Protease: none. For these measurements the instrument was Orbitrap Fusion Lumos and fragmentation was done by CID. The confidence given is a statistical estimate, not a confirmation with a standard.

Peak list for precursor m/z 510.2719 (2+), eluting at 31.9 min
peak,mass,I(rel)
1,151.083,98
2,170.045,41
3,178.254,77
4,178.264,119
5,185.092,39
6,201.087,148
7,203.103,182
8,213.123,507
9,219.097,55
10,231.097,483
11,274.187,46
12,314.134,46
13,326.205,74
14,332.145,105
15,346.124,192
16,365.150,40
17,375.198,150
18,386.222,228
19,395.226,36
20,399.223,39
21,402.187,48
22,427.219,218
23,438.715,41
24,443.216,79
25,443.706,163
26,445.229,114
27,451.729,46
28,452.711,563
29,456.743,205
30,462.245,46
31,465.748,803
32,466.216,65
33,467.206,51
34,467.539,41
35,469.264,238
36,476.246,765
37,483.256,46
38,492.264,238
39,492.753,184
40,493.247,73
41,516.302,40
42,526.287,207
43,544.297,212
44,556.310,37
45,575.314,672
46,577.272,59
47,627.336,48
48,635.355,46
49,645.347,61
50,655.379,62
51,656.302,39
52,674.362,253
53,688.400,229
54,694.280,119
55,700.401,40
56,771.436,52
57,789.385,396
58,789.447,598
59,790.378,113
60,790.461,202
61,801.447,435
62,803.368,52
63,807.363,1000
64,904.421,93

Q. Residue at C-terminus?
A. The residue is alanine (A).

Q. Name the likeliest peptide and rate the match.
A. TETLVTREA (99%)

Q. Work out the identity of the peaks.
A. {"201.087": "y2-18", "203.103": "a2", "219.097": "y2", "231.097": "b2", "314.134": "b3-18", "332.145": "b3", "375.198": "y3", "386.222": "y7-18(2+)", "395.226": "y7(2+)", "427.219": "b4-18", "445.229": "b4", "456.743": "b8-18(2+)", "465.748": "b8(2+)", "476.246": "y4", "516.302": "a5", "526.287": "b5-18", "544.297": "b5", "575.314": "y5", "627.336": "b6-18", "645.347": "b6", "688.400": "y6", "771.436": "y7-18", "789.447": "y7", "801.447": "b7"}
Likely also present: TEDPNHLPP/2 at m/z 510.24, with y2 213.123, y3 326.205, b3 346.124, y6 674.362, b6 694.280, y7 789.385, b7 807.363, b8 904.421